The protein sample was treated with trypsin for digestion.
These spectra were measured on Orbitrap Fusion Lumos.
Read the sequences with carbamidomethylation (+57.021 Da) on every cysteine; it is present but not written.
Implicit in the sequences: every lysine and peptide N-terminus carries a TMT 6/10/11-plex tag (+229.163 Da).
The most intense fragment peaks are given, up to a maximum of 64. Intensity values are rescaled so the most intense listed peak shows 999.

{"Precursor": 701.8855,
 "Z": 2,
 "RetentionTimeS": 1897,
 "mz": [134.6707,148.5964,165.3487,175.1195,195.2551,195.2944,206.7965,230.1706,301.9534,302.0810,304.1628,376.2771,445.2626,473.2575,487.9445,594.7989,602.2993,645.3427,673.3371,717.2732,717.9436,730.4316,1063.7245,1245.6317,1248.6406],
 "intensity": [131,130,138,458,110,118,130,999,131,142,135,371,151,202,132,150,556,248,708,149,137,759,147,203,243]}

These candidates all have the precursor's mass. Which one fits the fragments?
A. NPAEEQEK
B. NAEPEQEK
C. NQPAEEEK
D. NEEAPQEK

Select D (NEEAPQEK).

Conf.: probable, 95%
Assignments: 230.1706: tag ion, 376.2771: y1, 445.2626: a2, 473.2575: b2, 602.2993: b3, 645.3427: a4, 673.3371: b4, 730.4316: y4